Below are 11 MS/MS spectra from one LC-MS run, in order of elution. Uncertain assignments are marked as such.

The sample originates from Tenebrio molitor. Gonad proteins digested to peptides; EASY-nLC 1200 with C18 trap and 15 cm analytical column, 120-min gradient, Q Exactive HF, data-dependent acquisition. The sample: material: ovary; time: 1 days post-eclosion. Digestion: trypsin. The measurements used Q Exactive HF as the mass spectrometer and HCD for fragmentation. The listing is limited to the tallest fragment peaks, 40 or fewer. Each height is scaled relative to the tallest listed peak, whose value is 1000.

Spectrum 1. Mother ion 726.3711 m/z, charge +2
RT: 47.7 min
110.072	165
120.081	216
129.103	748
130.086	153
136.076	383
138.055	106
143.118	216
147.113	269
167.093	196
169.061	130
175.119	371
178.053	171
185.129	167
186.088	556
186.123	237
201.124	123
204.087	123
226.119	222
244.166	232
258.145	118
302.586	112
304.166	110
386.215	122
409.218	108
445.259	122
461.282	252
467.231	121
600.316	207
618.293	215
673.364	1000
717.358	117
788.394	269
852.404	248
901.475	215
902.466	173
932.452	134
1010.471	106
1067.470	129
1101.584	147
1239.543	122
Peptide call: GQYSLIDPDGTKR with an M+2 precursor
Match confidence: 0.99
Modified residues: none; Intensity explained: 37%; Residues whose order the peaks leave open: G1-Q2, S4-L5, P8-D9, G10-K12
Peak identities: 136.076 -> Y immonium; 169.061 -> b2-NH3; 175.119 -> y1; 186.088 -> b2; 461.282 -> y4; 673.364 -> y6; 788.394 -> y7; 901.475 -> y8; 1101.584 -> y10

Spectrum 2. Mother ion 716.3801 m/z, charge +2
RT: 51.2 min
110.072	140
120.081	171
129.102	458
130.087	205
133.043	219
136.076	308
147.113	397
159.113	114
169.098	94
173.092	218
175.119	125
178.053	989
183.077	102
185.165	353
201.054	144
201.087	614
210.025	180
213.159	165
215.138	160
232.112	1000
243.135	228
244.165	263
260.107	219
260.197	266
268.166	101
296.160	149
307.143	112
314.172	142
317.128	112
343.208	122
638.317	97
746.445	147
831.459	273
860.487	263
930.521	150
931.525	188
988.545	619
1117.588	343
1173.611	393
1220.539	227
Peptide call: EALEGANTNTAVLK with an M+1 precursor
Match confidence: 0.99
Modified residues: none; Intensity explained: 39%; Residues whose order the peaks leave open: E1-A2, T8-V12
Peak identities: 129.102 -> y1-H2O; 130.087 -> y1-NH3; 147.113 -> y1; 173.092 -> a2; 183.077 -> b2-H2O; 201.087 -> b2; 260.197 -> y2; 296.160 -> b3-H2O; 314.172 -> b3; 746.445 -> y7; 860.487 -> y8; 931.525 -> y9; 988.545 -> y10; 1117.588 -> y11

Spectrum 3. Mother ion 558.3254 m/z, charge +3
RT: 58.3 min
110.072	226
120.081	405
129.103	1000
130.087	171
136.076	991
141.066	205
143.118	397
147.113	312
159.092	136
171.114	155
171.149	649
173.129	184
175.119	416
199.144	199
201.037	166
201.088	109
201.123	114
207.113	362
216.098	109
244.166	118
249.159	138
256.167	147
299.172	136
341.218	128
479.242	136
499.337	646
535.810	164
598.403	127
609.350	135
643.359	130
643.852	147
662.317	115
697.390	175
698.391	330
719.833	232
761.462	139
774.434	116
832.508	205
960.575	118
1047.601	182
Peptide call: VVGIQQSQAYVPVKR with an M+1 precursor
Match confidence: 0.90
Modified residues: none; Intensity explained: 49%; Residues whose order the peaks leave open: I4-Q6, P12-K14
Peak identities: 136.076 -> Y immonium; 143.118 -> internal-GI-CO; 171.114 -> internal-GI; 171.149 -> a2; 175.119 -> y1; 199.144 -> b2; 216.098 -> internal-QS; 256.167 -> b3; 299.172 -> internal-GIQ; 499.337 -> y4; 598.403 -> y5; 643.359 -> y11-H2O 2+; 643.852 -> y11-NH3 2+; 761.462 -> y6; 832.508 -> y7; 960.575 -> y8; 1047.601 -> y9

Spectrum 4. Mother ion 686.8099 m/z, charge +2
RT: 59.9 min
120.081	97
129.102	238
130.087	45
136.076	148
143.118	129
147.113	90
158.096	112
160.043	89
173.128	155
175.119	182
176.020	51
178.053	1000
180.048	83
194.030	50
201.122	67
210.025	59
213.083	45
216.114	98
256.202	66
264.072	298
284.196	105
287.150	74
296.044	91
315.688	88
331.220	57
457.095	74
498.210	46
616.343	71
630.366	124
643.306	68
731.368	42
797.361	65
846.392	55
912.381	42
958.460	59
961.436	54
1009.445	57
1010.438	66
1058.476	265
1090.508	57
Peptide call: unidentified

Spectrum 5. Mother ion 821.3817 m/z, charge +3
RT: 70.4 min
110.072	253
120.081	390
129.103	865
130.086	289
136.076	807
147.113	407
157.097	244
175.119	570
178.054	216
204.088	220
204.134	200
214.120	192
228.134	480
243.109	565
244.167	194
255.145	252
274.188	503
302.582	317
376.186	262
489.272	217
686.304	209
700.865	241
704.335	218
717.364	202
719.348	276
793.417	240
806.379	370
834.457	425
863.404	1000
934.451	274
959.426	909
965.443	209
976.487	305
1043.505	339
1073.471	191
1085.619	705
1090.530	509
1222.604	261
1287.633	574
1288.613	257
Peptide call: TGTSISHC(cam)PESNVNLGSGIC(cam)DVR with an M+2 precursor
Match confidence: 0.90
Modified residues: carbamidomethylation on C8 and carbamidomethylation on C20; Intensity explained: 25%; Residues whose order the peaks leave open: T1-V13, G18-D21
Peak identities: 110.072 -> H immonium; 175.119 -> y1; 274.188 -> y2; 719.348 -> y6; 806.379 -> y7; 863.404 -> y8; 976.487 -> y9; 1090.530 -> y10

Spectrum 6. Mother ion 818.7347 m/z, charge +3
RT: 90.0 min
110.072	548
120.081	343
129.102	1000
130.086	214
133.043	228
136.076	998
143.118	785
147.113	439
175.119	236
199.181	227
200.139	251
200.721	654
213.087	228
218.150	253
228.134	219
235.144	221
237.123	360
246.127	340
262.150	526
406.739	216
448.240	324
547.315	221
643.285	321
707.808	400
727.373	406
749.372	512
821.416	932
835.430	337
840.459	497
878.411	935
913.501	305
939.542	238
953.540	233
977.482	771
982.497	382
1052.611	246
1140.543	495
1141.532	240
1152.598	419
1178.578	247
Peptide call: GLKGEQNIIEC(cam)AYVESDVTEAK with an M+1 precursor
Match confidence: 0.99
Modified residues: carbamidomethylation on C11; Intensity explained: 52%; Residues whose order the peaks leave open: G1-N7, E10-A12, S16-D17, T19-E20
Peak identities: 129.102 -> y1-H2O; 130.086 -> y1-NH3; 133.043 -> C(cam) immonium; 136.076 -> Y immonium; 143.118 -> a2; 147.113 -> y1; 200.139 -> y2-H2O; 218.150 -> y2; 228.134 -> internal-NI; 448.240 -> y4; 547.315 -> y5; 727.373 -> b7; 749.372 -> y7; 840.459 -> b8; 878.411 -> y8; 953.540 -> b9; 977.482 -> y9; 1140.543 -> y10

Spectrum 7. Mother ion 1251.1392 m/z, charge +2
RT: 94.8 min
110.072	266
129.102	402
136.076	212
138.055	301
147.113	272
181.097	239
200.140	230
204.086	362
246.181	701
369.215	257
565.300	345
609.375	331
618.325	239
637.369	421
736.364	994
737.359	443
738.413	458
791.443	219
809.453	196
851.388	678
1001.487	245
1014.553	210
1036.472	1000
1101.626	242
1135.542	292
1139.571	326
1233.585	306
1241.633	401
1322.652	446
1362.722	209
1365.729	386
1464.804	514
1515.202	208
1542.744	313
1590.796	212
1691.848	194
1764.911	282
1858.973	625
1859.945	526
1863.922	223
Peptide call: VVSTLHTATGGDLLVGQN(deam)GNGFDVK with an M+1 precursor
Match confidence: 0.90
Modified residues: deamidation on N18; Intensity explained: 64%; Residues whose order the peaks leave open: V1-H6, G10-D12, G16-Q17, G19-N20, G21-D23
Peak identities: 110.072 -> H immonium; 129.102 -> y1-H2O; 147.113 -> y1; 246.181 -> y2; 369.215 -> b4-H2O; 565.300 -> y5; 609.375 -> a6; 637.369 -> b6; 736.364 -> y7; 738.413 -> b7; 791.443 -> b8-H2O; 809.453 -> b8; 851.388 -> y8; 1036.472 -> y10; 1135.542 -> y11; 1139.571 -> b12; 1241.633 -> p-H2O 2+; 1365.729 -> b14; 1464.804 -> b15; 1590.796 -> y16; 1691.848 -> y17; 1764.911 -> b18; 1863.922 -> y19

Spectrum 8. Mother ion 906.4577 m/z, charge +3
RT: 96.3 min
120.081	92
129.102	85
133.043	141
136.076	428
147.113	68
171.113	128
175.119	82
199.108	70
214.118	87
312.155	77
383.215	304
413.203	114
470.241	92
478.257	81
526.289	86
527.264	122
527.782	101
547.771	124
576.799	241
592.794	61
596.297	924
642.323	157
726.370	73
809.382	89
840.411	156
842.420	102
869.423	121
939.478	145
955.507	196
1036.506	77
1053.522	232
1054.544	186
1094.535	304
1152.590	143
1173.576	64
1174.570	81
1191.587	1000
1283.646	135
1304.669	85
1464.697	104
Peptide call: TPVDIAENVNVVC(cam)LPPQGTNVDHAR with an M+2 precursor
Match confidence: 0.85
Also possible: PTVDIAENVNVVC(cam)LPPQGTNVDHAR with an M+2 precursor (0.15)
These differ by one swap of neighbours.
Modified residues: carbamidomethylation on C13; Intensity explained: 68%; Residues whose order the peaks leave open: T1-P2, V3-D4, A6-E7, P16-Q17, G18-D22, H23-A24
Peak identities, taking the likeliest candidate: 133.043 -> C(cam) immonium; 171.113 -> a2; 175.119 -> y1; 199.108 -> b2; 214.118 -> internal-NV; 312.155 -> internal-PVD; 383.215 -> y3; 413.203 -> b4; 470.241 -> internal-VC(cam)LP; 526.289 -> b5; 547.771 -> y10 2+; 596.297 -> y11 2+; 726.370 -> b7; 840.411 -> b8; 869.423 -> y8; 939.478 -> b9; 1053.522 -> b10; 1094.535 -> y10; 1152.590 -> b11; 1173.576 -> y11-H2O; 1174.570 -> y11-NH3; 1191.587 -> y11; 1304.669 -> y12; 1464.697 -> y13

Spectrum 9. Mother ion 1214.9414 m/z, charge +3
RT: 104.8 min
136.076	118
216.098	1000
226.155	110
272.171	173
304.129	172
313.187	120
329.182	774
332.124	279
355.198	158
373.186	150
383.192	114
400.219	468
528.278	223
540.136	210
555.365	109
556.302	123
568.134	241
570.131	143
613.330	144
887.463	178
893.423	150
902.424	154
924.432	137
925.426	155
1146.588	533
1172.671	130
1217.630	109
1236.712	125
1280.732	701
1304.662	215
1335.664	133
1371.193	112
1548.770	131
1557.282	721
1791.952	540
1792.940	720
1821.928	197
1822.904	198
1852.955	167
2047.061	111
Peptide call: TNLAQPFQAGNYSTTPKPFSSVSAPSQSFNTLPR with an M+2 precursor
Match confidence: 0.90
Modified residues: none; Intensity explained: 54%; Residues whose order the peaks leave open: T1-N2, P6-Q8, G10-T15, P16-K17, P18-V22, P25-L32, P33-R34
Peak identities: 136.076 -> Y immonium; 216.098 -> b2; 226.155 -> internal-PK; 272.171 -> y2; 313.187 -> internal-LAQ; 329.182 -> b3; 355.198 -> internal-VSAP; 373.186 -> internal-QPF; 383.192 -> b4-NH3; 400.219 -> b4; 528.278 -> b5; 1146.588 -> y10; 1217.630 -> y11; 1304.662 -> y12; 1335.664 -> y25 2+; 1371.193 -> y26 2+; 1548.770 -> y29-NH3 2+; 1557.282 -> y29 2+; 1821.928 -> y17; 2047.061 -> y19

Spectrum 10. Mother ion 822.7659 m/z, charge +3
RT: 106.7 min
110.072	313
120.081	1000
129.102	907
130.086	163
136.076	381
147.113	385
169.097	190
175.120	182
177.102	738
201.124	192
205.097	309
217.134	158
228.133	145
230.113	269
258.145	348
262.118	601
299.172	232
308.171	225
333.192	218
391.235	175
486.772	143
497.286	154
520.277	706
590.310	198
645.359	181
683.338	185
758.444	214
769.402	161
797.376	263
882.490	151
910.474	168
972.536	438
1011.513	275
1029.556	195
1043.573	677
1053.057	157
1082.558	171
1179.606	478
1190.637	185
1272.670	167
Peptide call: GFGVTLGHIFKEPATINYPFEK with an M+1 precursor
Match confidence: 0.99
Modified residues: none; Intensity explained: 73%; Residues whose order the peaks leave open: G1-F2, T5-H8, K11-E12, P19-E21
Peak identities: 110.072 -> H immonium; 120.081 -> F immonium; 129.102 -> y1-H2O; 130.086 -> y1-NH3; 136.076 -> Y immonium; 147.113 -> y1; 169.097 -> internal-PA; 177.102 -> a2; 201.124 -> internal-VT; 205.097 -> b2; 228.133 -> internal-IN; 258.145 -> y2-H2O; 262.118 -> b3; 308.171 -> internal-LGH; 520.277 -> y4; 590.310 -> y10 2+; 683.338 -> y5; 769.402 -> b8; 797.376 -> y6; 882.490 -> b9; 910.474 -> y7; 1011.513 -> y8; 1029.556 -> b10; 1053.057 -> y18 2+; 1082.558 -> y9; 1179.606 -> y10

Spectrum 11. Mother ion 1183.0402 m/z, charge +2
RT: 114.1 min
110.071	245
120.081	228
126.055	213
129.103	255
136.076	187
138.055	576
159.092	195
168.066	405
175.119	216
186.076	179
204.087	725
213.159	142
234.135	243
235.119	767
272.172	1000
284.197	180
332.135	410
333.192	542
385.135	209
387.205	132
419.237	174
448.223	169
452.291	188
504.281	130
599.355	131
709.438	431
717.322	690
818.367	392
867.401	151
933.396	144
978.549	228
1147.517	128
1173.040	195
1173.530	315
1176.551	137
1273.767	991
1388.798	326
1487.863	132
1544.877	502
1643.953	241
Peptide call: HPDQFELWYTLDTPGDDWK with an M+2 precursor
Match confidence: 0.90
Modified residues: none; Intensity explained: 41%; Residues whose order the peaks leave open: H1-P2, D3-L7, W8-Y9, T10-L11, P14-D16, W18-K19
Peak identities: 110.071 -> H immonium; 120.081 -> F immonium; 129.103 -> y1-H2O; 136.076 -> Y immonium; 159.092 -> W immonium; 235.119 -> b2; 332.135 -> b3-H2O; 333.192 -> y2; 385.135 -> internal-PGDD; 448.223 -> y3; 717.322 -> y6; 818.367 -> y7; 867.401 -> b7; 933.396 -> y8; 1147.517 -> y10; 1173.040 -> p-H2O 2+; 1173.530 -> p-NH3 2+